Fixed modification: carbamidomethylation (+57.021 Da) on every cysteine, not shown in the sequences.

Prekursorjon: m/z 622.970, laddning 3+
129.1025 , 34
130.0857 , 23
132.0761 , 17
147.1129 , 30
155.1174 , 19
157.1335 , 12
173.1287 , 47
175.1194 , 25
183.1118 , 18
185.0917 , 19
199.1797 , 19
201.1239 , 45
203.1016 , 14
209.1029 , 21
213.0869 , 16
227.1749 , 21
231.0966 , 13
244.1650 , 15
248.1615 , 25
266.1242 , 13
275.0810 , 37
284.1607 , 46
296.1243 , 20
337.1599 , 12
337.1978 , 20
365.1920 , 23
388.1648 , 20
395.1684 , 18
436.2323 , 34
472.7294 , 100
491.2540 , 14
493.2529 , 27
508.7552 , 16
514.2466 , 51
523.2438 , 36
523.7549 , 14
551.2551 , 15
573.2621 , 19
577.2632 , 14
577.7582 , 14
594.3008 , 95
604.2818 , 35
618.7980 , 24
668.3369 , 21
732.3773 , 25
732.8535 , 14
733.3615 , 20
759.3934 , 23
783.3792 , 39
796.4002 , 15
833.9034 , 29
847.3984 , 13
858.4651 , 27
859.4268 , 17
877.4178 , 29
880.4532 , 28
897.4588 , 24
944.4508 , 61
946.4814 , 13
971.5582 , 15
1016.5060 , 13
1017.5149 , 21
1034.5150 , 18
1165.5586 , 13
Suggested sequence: LSTTEVAMHTSTSSSVTK (confidence 0.90)
Molecular formula: C76H131N21O31S; Calculated mass: 1865.9041 Da; Bonds covered: 12 of 17
Annotated peaks: 129.1025 [y1-H2O+], 130.0857 [y1-NH3+], 147.1129 [y1+], 173.1287 [a2+], 183.1118 [b2-H2O+], 201.1239 [b2+], 248.1615 [y2+], 284.1607 [b3-H2O+], 508.7552 [y10-H2O++], 514.2466 [b5-H2O+], 618.7980 [y12++], 668.3369 [y13++], 732.8535 [y14++], 733.3615 [y14++ 13C], 783.3792 [y15++], 796.4002 [y8+], 833.9034 [y16++], 877.4178 [y17++], 897.4588 [y9+], 1016.5060 [y10-H2O+], 1034.5150 [y10+], 1165.5586 [y11+]

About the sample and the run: The sample comes from Homo sapiens. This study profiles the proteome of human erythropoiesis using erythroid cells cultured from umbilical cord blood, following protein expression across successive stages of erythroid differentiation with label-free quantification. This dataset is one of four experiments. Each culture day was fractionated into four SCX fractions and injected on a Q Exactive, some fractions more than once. Recorded for this sample: material: erythroid cells differentiated from umbilical cord blood; fraction: SCX fraction 3; method: label-free, Q Exactive. Dissociation method: HCD.